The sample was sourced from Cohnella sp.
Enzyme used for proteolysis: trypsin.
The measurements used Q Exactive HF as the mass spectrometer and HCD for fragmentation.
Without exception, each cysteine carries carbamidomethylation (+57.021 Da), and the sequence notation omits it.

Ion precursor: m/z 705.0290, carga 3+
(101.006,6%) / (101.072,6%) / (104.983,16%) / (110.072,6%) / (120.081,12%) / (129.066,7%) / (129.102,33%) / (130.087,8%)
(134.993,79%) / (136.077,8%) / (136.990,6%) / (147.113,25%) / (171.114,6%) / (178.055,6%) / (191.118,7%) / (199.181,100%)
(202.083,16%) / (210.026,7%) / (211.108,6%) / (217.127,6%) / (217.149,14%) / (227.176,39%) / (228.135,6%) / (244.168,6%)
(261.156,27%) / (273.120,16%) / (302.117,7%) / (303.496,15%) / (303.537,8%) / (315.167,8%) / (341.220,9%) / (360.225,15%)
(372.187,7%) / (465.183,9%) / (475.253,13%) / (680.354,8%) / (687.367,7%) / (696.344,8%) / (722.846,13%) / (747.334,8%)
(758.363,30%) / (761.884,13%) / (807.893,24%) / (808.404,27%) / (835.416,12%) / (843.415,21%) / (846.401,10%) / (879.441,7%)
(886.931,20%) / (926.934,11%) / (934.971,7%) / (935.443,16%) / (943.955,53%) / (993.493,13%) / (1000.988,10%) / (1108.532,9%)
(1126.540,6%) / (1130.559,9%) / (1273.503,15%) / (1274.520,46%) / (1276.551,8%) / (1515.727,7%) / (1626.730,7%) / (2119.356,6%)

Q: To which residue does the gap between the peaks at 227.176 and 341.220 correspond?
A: Taking the difference yields 114.044, in agreement with asparagine (N), residue mass 114.043.

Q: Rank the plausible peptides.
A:
1. LLNSAVANAEHNYQLDVNK (prob. 0.99)

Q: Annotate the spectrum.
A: imm(Q) (101.072); imm(H) (110.072); y1-H2O+ (129.102); y1-NH3+ (130.087); imm(Y) (136.077); y1+ (147.113); int AV (171.114); a2+ (199.181); int NS (202.083); b2+ (227.176); int LN (228.135); y2+ (261.156); int NSA (273.120); int LNS (315.167); b3+ (341.220); y3+ (360.225); int NSAV (372.187); y4+ (475.253); y12++ (722.846); y13++ (758.363); y14++ (807.893); y15++ (843.415); y16++ (886.931); y17-NH3++ (935.443); y17++ (943.955); y8+ (993.493); y9+ (1130.559); y13+ (1515.727)

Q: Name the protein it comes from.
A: Large ribosomal subunit protein uL22 (rplV, A0ABT6T990, Cohnella hashimotonis), residues 52 to 70.